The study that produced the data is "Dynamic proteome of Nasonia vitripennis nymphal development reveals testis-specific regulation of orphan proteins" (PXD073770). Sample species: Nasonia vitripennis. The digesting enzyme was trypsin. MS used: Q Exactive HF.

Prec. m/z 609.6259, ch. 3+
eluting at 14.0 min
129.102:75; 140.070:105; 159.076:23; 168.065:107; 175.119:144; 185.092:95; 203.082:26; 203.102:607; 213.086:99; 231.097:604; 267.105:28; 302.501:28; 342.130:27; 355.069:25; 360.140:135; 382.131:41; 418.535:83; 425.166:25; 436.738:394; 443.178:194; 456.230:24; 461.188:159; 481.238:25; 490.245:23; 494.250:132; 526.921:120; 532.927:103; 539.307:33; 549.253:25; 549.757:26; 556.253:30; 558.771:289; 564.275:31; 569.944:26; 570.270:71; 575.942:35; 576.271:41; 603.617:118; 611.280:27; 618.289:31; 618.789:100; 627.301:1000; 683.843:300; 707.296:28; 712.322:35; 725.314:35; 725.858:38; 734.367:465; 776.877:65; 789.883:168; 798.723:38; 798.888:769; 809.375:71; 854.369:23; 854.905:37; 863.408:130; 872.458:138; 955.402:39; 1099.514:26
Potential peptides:
  TEETIHEDGTGTPQRR: 99%
Theoretical neutral mass: 1825.8555 Da
Share of listed intensity explained: 83%
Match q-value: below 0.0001
Observed mass: 1825.856 Da
Residues the ladder does not order: G9-R15
Matched peaks: 159.076: int GT | 175.119: y1 | 203.102: a2 | 213.086: b2-H2O | 231.097: b2 | 342.130: b3-H2O | 360.140: b3 | 436.738: y8^2 | 443.178: b4-H2O | 461.188: b4 | 481.238: int ETIH | 494.250: y9^2 | 532.927: y14^3 | 539.307: y4-NH3 | 556.253: b5-H2O | 558.771: y10^2 | 575.942: y15^3 | 576.271: y15^3 isotope | 603.617: prec-H2O^3 | 618.289: y11-H2O^2 | 618.789: y11-NH3^2 | 627.301: y11^2 | 683.843: y12^2 | 725.858: y13-NH3^2 | 734.367: y13^2 | 789.883: y14-H2O^2 | 798.888: y14^2 | 863.408: y15^2 | 872.458: y8 | 955.402: b8 | 1099.514: y10-NH3